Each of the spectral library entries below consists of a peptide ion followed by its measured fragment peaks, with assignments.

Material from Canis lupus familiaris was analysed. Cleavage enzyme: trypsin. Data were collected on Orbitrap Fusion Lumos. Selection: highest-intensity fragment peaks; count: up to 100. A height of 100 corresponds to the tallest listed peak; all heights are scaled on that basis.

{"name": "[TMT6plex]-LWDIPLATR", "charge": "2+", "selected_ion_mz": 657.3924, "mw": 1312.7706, "ions": [[108.4440, 5], [116.0473, 5], [117.2896, 4], [120.0807, 7], [134.8379, 5], [136.0758, 9], [140.6534, 6], [148.2596, 6], [158.0926, 10, "y_1-NH3"], [173.1497, 7], [175.1186, 29, "y_1"], [182.6779, 7], [183.1487, 7], [190.6081, 6], [201.0314, 7], [230.1700, 79, "tag ion"], [256.2099, 6], [282.1815, 13, "internal PLA"], [289.1284, 8], [315.2589, 17, "a_1"], [330.1174, 43], [330.1770, 10, "y_3-NH3"], [343.2334, 7], [343.2539, 39, "b_1"], [354.7709, 7], [360.2818, 10], [376.2758, 9], [402.2142, 17], [405.7553, 7], [415.1981, 10, "internal WDI"], [447.3152, 8], [473.3288, 32], [540.3160, 17, "y_5-NH3"], [557.3399, 26, "y_5"], [585.2593, 51], [630.7057, 9], [635.3679, 7], [644.3607, 100, "b_3"], [670.4247, 92, "y_6"], [696.3583, 23], [696.9744, 7], [757.4457, 59, "b_4"], [785.4519, 22, "y_7"], [854.5043, 7, "b_5"], [908.4619, 8], [925.0413, 8], [967.5814, 12, "b_6"], [971.5314, 34, "y_8"], [1016.4493, 7], [1084.6195, 10], [1156.6555, 25], [1158.6630, 29]]}
Probability: 99%

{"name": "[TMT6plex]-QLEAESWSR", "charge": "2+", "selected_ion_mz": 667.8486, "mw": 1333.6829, "ions": [[110.0710, 7], [123.5609, 8], [144.3475, 8], [144.9236, 8], [149.8144, 8], [151.6003, 9], [153.0556, 9], [156.9525, 10], [158.0919, 26, "y_1-NH3"], [158.6618, 8], [159.4003, 9], [161.6227, 10], [161.6471, 9], [173.1487, 15], [175.1185, 55, "y_1"], [186.1528, 14], [188.1593, 11], [221.9059, 11], [230.1696, 100, "tag ion"], [237.9384, 11], [245.1242, 39, "y_2-NH3"], [259.9532, 11], [274.1177, 16, "internal SW"], [305.7283, 11], [309.9789, 11], [330.2338, 43, "a_1"], [358.2284, 82, "b_1"], [376.2755, 21], [405.4310, 13], [429.9523, 11], [448.2301, 15, "y_3"], [471.3136, 30, "b_2"], [513.1635, 12], [535.2623, 59, "y_4"], [554.8006, 11], [576.3918, 13], [600.3560, 84, "b_3"], [659.2772, 12], [664.3055, 18, "y_5"], [671.3912, 55, "b_4"], [735.3425, 48, "y_6"], [772.4420, 22, "a_5"], [800.4359, 76, "b_5"], [859.4705, 14, "a_6"], [864.3846, 33, "y_7"], [870.4404, 12, "b_6-NH3"], [887.4690, 66, "b_6"], [977.4695, 61, "y_8"], [1088.4976, 13], [1105.5260, 32], [1159.5470, 18], [1162.5509, 38], [1176.5618, 21], [1177.5654, 77], [1179.5775, 95], [1316.6819, 55]]}
Probability: 99%

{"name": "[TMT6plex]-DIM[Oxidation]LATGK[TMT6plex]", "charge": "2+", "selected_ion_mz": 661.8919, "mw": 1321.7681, "ions": [[110.0711, 1], [173.1494, 2], [230.1702, 14, "tag ion"], [248.1809, 2], [273.2125, 4], [290.1940, 1], [317.2021, 2, "a_1"], [345.1974, 18, "b_1"], [376.2762, 7, "y_1"], [430.2867, 12, "a_2"], [433.2973, 7, "y_2"], [458.2821, 7, "b_2"], [517.3173, 1, "y_3-NH3"], [522.9960, 2], [534.3460, 8, "y_3"], [541.3188, 7, "b_3-CH4SO"], [588.3511, 1, "y_4-NH3"], [594.8540, 7], [601.8624, 1], [605.3193, 3, "b_3"], [605.3838, 9, "y_4"], [607.8813, 2], [620.8885, 3], [626.4113, 1], [652.8872, 3, "p-H2O 2+"], [654.3946, 7], [659.3957, 1], [716.4128, 1], [718.4009, 1, "b_4"], [718.4681, 6, "y_5"], [725.4416, 5, "b_5-CH4SO"], [731.4235, 1], [789.4387, 2, "b_5"], [801.5046, 10, "y_6-CH4SO"], [826.4898, 3, "b_6-CH4SO"], [865.5049, 1, "y_6"], [883.5115, 1, "b_7-CH4SO"], [901.5281, 1], [914.5881, 4, "y_7-CH4SO"], [1029.6193, 4], [1100.6527, 3], [1101.6521, 8], [1103.6652, 7], [1104.6611, 15], [1165.6438, 1], [1167.6519, 1], [1168.6586, 2], [1258.7795, 100]]}
Probability: 99%

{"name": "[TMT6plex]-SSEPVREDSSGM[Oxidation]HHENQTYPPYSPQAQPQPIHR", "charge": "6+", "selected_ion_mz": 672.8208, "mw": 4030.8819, "ions": [[101.0708, 8, "imm. Q"], [110.0711, 40, "imm. H"], [115.0864, 9], [119.0489, 6], [136.0755, 65, "imm. Y"], [175.1187, 21, "y_1"], [198.1238, 5, "internal PQ-CO"], [226.1184, 38, "internal PQ"], [230.1701, 8, "tag ion"], [233.1283, 16, "internal YP-CO"], [252.1456, 6], [257.6362, 5], [261.1233, 13, "internal YP"], [267.1086, 9, "internal HE"], [295.1510, 6, "y_2-NH3"], [297.1549, 11, "internal PQA"], [312.1780, 10, "y_2"], [313.1501, 6, "internal SPQ"], [314.1826, 5], [330.1449, 6, "internal PYS-H2O"], [348.1555, 16, "internal PYS"], [358.1762, 7, "internal YPP"], [374.2164, 9, "y_6 2+"], [381.1529, 5, "internal HEN"], [384.1874, 6, "internal SPQA"], [417.2121, 8], [425.2141, 12, "internal PQAQ"], [427.1982, 5], [443.2529, 4, "b_6 2+"], [445.2083, 29, "internal PPYS"], [505.2867, 13, "a_3"], [507.7731, 5, "b_7 2+"], [522.3148, 83, "y_4"], [529.2935, 5], [533.2770, 27, "b_3"], [544.0042, 4], [555.4965, 5], [559.2873, 10], [573.3173, 5, "internal PQPIH"], [644.9723, 6], [650.3751, 8, "y_5"], [653.9748, 5], [659.9778, 5], [663.8955, 5], [670.3177, 16, "internal PPYSPQ"], [675.3009, 4], [689.3426, 5], [703.9900, 5], [729.3978, 6, "b_5"], [741.3558, 10], [743.3383, 5], [747.4259, 100, "y_6"], [758.3901, 6], [768.8842, 4], [814.3687, 6, "b_13-NH3 2+"], [858.4619, 5, "y_7-NH3"], [869.4147, 13], [875.4859, 14, "y_7"], [877.4113, 4], [946.5226, 26, "y_8"], [1129.5690, 36, "b_8"], [1171.6324, 48, "y_10"], [1216.6014, 6, "b_9"], [1258.6669, 14, "y_11"], [1264.7045, 6], [1360.6523, 18, "b_11"], [1415.6975, 12], [1421.7257, 7, "y_12"], [1443.6934, 24, "b_12-CH4SO"], [1507.6906, 11, "b_12"], [1518.7816, 5, "y_13"], [1526.7410, 6], [1552.7571, 20], [1562.7428, 5], [1580.7500, 45, "b_13-CH4SO"], [1615.8334, 41, "y_14"], [1644.7504, 24, "b_13"], [1689.8145, 8], [1717.8021, 8, "b_14-CH4SO"], [1753.8124, 23, "a_14"], [1781.8115, 15, "b_14"], [1846.8585, 14, "b_15-CH4SO"], [1910.8496, 10, "b_15"], [1960.8993, 23, "b_16-CH4SO"], [1978.9255, 11], [1996.8927, 5, "a_16"], [2006.8906, 5, "b_16-H2O"], [2024.8955, 45, "b_16"], [2071.9314, 5], [2088.9565, 17, "b_17-CH4SO"], [2124.9626, 7, "a_17"], [2135.9297, 6, "b_17-NH3"], [2145.9863, 5], [2152.9529, 27, "b_17"], [2171.9934, 26], [2191.9849, 6], [2209.9858, 10], [2218.9773, 12], [2235.9863, 36, "b_18-H2O"], [2253.9905, 4, "b_18"]]}
Probability: 99%